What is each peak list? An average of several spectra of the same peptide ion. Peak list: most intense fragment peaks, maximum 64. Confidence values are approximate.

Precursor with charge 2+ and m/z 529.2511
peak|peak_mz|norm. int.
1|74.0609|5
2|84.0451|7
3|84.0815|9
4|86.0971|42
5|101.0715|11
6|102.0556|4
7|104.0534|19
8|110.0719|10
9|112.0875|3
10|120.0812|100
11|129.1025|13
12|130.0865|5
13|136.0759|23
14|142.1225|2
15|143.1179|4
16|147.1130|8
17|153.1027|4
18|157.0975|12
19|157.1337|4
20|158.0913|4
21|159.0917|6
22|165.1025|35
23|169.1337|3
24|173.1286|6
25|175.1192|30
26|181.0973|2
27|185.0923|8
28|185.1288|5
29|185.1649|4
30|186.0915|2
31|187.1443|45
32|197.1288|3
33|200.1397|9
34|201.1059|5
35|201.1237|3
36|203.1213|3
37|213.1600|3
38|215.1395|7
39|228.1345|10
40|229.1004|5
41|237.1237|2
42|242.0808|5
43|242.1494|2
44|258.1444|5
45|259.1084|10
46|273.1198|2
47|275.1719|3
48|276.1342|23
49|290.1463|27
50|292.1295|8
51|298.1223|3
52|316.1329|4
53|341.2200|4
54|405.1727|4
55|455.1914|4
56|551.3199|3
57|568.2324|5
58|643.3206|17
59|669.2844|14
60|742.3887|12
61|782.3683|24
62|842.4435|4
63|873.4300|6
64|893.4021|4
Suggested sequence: FQLTYDDR
Certainty: confident, 99%
Other possibilities: none close
Modifications: none; Chemical formula: C47H68N12O16; Theoretical neutral mass: 1056.4876 Da; Share of listed intensity explained: 58%; Backbone bonds with an ion: 6 of 7; Taxon: Escherichia coli
Peak assignments: 175.1192 y1 | 290.1463 y2 | 405.1727 y3 | 568.2324 y4 | 669.2844 y5 | 782.3683 y6 | 276.1342 b2 | 158.0913 y1-NH3 | 273.1198 y2-NH3 | 893.4021 y7-NH3 | 259.1084 b2-NH3 | 187.1443 internal LT-CO | 197.1288 internal LT-H2O | 215.1395 internal LT | 242.1494 internal QL | 74.0609 immonium T | 84.0451 immonium Q-NH3 | 86.0971 immonium L/I | 101.0715 immonium Q | 112.0875 immonium R-NH3 | 120.0812 immonium F | 136.0759 immonium Y

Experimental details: The sample is from Escherichia coli. Frag. method: HCD.